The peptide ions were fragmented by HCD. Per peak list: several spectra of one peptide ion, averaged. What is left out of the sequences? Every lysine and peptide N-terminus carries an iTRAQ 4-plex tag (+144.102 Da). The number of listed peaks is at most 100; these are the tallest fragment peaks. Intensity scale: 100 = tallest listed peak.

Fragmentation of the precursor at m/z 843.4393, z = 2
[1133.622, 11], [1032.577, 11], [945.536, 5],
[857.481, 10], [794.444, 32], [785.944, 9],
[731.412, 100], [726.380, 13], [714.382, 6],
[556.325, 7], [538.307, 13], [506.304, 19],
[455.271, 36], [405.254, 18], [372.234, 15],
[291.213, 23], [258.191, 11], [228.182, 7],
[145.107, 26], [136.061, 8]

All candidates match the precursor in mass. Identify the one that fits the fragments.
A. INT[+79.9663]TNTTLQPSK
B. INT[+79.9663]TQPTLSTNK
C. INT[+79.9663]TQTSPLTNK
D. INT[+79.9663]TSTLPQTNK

D = INT[+79.9663]TSTLPQTNK.

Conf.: 95%
Peak labels:
291.21 y1
405.25 y2
506.30 y3
731.41 y5
945.54 y7
1032.58 y8
1133.62 y9
258.19 b1
372.23 b2
714.38 y5-NH3
455.27 b3-H3PO4
556.33 b4-H3PO4
857.48 b7-H3PO4
794.44 p-H3PO4²⁺
145.11 intact tag